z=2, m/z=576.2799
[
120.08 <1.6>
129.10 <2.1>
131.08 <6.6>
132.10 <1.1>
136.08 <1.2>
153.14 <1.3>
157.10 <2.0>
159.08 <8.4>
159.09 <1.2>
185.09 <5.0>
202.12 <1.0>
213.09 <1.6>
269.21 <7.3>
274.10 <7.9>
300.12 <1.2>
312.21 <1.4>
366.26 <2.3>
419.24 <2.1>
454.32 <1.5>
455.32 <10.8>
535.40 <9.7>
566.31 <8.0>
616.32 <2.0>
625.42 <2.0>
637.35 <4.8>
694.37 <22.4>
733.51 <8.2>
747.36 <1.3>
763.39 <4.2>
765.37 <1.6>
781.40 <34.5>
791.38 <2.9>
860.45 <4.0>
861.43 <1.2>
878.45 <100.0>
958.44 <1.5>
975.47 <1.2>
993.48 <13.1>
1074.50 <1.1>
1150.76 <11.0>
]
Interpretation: SADPSGAFRML
Confidence: confident
Lower-ranked matches: none
Modifications: none
Formula: C49H78N14O16S
Theoretical neutral mass: 1150.5441 Da
Precursor error: +1.0 ppm
Explained intensity: 77%
Organism: Homo sapiens
Order not shown by the fragments: S1-A2, R9-M10
Fragment assignments: y8 = 878.45, y7 = 781.40, y6 = 694.37, y9 = 993.48, b2 = 159.08, y4 = 566.31, b3 = 274.10, a2 = 131.08, internal PS = 185.09, y5 = 637.35, y7-H2O = 763.39, y8-H2O = 860.45, y3 = 419.24, internal PS-CO = 157.10, internal PSGAFR = 616.32, Imm-F = 120.08, internal DP = 213.09, y9-H2O = 975.47, y8-NH3 = 861.43, internal DPS = 300.12, y1 = 132.10

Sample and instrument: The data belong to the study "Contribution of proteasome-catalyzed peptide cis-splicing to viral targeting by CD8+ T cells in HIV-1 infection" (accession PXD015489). The origin of the sample is Homo sapiens. Sample details: strain: CD4.221 HLA-C*03:03 transfectant; material: B cell line cells; treatment: HIV-1 NL4-3 infection; extract: HLA class I-bound peptides (W6/32 immunoprecipitation). Peptides analyzed as is, no protease digest. The mass spectrometer used for acquisition was Orbitrap Fusion Lumos.